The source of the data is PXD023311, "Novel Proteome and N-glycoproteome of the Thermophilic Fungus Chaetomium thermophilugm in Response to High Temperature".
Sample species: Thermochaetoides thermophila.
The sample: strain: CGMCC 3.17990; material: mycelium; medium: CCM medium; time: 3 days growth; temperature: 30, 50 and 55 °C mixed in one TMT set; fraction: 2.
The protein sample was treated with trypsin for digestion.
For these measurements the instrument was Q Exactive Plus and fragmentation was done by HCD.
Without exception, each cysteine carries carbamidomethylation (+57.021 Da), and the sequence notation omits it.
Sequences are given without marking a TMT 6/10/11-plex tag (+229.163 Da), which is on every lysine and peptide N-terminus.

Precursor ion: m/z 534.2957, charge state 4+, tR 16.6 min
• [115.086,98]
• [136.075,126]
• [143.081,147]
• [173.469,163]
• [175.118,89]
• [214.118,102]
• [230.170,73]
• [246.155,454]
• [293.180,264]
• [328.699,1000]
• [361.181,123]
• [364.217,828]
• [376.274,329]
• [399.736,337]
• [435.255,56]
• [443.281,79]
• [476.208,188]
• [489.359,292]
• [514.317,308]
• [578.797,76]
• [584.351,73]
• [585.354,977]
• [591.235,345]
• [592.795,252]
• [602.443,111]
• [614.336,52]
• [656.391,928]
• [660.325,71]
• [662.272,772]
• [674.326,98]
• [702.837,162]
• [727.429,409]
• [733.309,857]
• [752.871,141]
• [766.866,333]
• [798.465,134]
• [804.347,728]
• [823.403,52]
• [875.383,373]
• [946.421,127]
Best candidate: GEQDRPGSQYGQLIK
Confidence: very likely, 90%
Lower-ranked matches: nothing close
Modified residues: only the fixed ones | Formula: C87[13C]8H154N24[15N]2O29 | Mass error: -2.2 ppm | Intensity explained: 15% | Bond coverage: 6 of 14 | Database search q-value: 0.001 | Source protein: Uridylate kinase (CTHT_0054350, G0SBP9) | Residues: 196-210 | Species: Chaetomium thermophilum
Fragment matches: 136.075 immonium Y; 230.170 intact tag; 376.274 y1; 489.359 y2; 592.795 b9^2; 602.443 y3; 674.326 b10^2; 702.837 b11^2; 766.866 b12^2; 823.403 b13^2
Further peaks fit a co-eluting peptide: AAAAAAAAAAADDDAR, 3+, precursor 534.61. Ions: 175.118 y1; 246.155 y2; 361.181 y3; 443.281 b3; 476.208 y4; 514.317 b4; 585.354 b5; 591.235 y5; 656.391 b6; 662.272 y6; 727.429 b7; 733.309 y7; 798.465 b8; 804.347 y8; 875.383 y9; 946.421 y10